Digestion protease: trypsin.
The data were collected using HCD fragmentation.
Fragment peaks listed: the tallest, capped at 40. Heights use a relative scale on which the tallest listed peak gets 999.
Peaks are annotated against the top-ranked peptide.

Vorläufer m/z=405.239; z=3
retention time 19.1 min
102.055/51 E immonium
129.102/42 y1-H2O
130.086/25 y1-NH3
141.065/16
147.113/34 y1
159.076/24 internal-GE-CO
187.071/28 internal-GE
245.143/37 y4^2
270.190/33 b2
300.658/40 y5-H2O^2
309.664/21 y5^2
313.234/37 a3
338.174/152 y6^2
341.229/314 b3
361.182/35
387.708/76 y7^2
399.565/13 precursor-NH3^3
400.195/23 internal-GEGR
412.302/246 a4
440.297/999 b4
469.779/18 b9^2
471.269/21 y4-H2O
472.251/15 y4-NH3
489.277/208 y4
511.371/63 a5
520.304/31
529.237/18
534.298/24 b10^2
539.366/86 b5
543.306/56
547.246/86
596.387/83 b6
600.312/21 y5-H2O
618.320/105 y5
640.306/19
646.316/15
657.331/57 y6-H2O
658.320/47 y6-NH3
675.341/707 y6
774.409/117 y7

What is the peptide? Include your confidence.
RIAVVGEGREK
Chance of being right: 99%

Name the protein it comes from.
WD repeat-containing protein 1 (WDR1, O75083), residues 116 to 126.

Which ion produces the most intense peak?
The ion at m/z 440.297 is b4, corresponding to the first 4 residues (RIAV), charge 1+.